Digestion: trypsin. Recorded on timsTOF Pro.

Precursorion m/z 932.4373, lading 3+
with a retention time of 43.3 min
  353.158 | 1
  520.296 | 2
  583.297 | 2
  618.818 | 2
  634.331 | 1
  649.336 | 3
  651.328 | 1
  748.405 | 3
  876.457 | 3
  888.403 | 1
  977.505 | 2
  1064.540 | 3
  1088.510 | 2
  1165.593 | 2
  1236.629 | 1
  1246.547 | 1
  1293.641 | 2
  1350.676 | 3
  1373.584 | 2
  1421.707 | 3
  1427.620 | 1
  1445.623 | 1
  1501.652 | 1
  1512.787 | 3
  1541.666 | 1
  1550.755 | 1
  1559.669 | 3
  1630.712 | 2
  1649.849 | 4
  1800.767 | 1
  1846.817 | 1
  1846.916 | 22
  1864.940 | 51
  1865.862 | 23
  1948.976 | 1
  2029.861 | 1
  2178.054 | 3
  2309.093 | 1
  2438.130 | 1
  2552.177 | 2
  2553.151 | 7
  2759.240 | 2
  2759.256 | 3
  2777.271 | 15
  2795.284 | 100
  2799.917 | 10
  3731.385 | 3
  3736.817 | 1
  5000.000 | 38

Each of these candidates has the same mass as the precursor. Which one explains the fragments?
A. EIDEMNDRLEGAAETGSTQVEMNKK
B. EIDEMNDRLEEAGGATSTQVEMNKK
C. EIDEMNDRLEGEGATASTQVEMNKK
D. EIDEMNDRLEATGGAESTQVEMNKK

Option: B; peptide: EIDEMNDRLEEAGGATSTQVEMNKK.

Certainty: confident, 99%
Fragment matches:
  520.296 y4
  649.336 y5
  748.405 y6
  876.457 y7
  977.505 y8
  1064.540 y9
  1165.593 y10
  583.297 y10++
  1236.629 y11
  618.818 y11++
  1293.641 y12
  1350.676 y13
  1421.707 y14
  1550.755 y15
  1948.976 y18
  2178.054 y20
  2309.093 y21
  2438.130 y22
  2553.151 y23
  1445.623 b12
  1559.669 b14
  1630.712 b15
  1427.620 b12-H2O
  1541.666 b14-H2O
  1800.767 b17-H2O
  2029.861 b19-H2O
  2795.284 p